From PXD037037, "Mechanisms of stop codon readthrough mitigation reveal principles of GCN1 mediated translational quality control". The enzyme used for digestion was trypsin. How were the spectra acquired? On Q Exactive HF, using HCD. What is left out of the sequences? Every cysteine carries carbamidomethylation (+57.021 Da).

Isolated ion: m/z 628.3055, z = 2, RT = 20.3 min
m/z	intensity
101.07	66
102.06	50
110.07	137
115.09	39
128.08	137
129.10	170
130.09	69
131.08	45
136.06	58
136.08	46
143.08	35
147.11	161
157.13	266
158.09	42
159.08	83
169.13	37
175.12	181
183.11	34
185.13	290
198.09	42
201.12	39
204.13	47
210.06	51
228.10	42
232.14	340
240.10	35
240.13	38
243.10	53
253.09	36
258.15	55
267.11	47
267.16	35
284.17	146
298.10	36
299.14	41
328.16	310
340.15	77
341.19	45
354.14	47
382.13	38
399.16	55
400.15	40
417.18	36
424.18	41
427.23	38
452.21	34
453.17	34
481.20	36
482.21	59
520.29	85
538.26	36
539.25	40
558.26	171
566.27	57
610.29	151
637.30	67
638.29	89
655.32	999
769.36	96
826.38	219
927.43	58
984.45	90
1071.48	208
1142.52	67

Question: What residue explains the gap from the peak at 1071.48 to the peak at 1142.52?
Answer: Taking the difference yields 71.04, in agreement with alanine (A), residue mass 71.04.

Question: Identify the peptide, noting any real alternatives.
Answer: IASGTGNPPNDGR (confidence 99%)

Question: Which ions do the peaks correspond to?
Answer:
m/z 131.08: int(AS-CO)
m/z 157.13: a2
m/z 158.09: y1-NH3
m/z 159.08: int(AS)
m/z 175.12: y1
m/z 185.13: b2
m/z 232.14: y2
m/z 328.16: y6++
m/z 424.18: int(PPND)
m/z 481.20: int(PPNDG)
m/z 558.26: y5
m/z 637.30: y6-H2O
m/z 638.29: y6-NH3
m/z 655.32: y6
m/z 769.36: y7
m/z 826.38: y8
m/z 927.43: y9
m/z 984.45: y10
m/z 1071.48: y11
m/z 1142.52: y12

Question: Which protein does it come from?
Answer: Peroxisome assembly protein 12 (prx-12, Q19189, Caenorhabditis elegans), residues 97 to 109.

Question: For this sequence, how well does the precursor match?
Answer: Calculated m/z 628.3049 implies an error of +0.9 ppm.

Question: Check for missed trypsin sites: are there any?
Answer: None present.